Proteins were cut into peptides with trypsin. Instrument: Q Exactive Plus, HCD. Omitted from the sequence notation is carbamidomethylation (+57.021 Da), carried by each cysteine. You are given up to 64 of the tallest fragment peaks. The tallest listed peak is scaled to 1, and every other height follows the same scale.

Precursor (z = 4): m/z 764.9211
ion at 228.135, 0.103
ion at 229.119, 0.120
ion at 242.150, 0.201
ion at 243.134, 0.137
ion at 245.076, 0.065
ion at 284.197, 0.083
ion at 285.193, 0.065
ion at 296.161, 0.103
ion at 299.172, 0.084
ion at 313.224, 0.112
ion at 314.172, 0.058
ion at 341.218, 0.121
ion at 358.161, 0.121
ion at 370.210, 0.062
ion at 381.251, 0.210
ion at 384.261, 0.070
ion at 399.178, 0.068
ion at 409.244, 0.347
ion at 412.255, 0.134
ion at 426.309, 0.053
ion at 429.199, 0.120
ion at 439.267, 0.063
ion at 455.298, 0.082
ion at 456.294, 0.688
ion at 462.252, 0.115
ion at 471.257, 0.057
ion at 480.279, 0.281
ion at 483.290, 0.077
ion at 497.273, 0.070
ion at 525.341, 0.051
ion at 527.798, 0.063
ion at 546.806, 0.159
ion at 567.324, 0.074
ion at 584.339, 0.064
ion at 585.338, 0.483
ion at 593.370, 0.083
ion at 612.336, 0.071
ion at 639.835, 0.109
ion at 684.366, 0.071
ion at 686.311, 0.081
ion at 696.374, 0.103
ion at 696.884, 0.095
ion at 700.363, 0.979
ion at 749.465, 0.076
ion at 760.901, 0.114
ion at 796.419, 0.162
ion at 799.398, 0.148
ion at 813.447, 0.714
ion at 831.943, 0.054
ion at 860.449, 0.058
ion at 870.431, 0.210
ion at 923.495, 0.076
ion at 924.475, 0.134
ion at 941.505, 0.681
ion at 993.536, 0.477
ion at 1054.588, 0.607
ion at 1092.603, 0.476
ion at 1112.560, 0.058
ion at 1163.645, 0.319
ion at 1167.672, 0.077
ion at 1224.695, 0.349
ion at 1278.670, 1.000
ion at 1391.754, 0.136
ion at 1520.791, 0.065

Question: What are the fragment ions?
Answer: 228.135 internal GIG; 229.119 internal EV; 242.150 internal IQ; 243.134 internal LE; 245.076 internal DE; 284.197 internal IGI; 296.161 b3; 299.172 internal AGIG; 314.172 internal LEA; 341.218 internal GIGI; 358.161 internal DLE; 381.251 a4; 409.244 b4; 412.255 internal GIIQ; 429.199 internal ADLE; 439.267 y4-NH3; 456.294 y4; 462.252 y8-H2O²⁺; 471.257 y8²⁺; 480.279 b5; 497.273 b9²⁺; 527.798 y9²⁺; 546.806 b10²⁺; 567.324 y5-H2O; 584.339 y10²⁺; 585.338 y5; 593.370 b6; 639.835 b12²⁺; 696.374 b13²⁺; 700.363 y6; 749.465 b7; 760.901 b14²⁺; 796.419 b15²⁺; 813.447 y7; 831.943 b16²⁺; 860.449 b17²⁺; 923.495 y8-H2O; 924.475 y8-NH3; 941.505 y8; 993.536 b9; 1054.588 y9; 1092.603 b10; 1163.645 b11; 1167.672 y10; 1224.695 y11; 1278.670 b12; 1391.754 b13; 1520.791 b14

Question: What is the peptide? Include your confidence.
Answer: {"[Gln->pyro-Glu]-QIALALRDEVADLEAAGIGIIQIDEPALR": 0.99}

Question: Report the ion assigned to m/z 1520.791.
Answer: The signal at m/z 1520.791 corresponds to b14, namely the first 14 residues (QIALALRDEVADLE), charge 1+.

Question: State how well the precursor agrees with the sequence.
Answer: The theoretical value, m/z 764.9211, yields a relative error of 0.0 ppm.

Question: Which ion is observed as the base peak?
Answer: The peak at m/z 1278.670 is assigned to b12, which represents the first 12 residues (QIALALRDEVAD), charge 1+.

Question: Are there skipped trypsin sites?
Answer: The enzyme failed to cut after R7, giving a count of 1.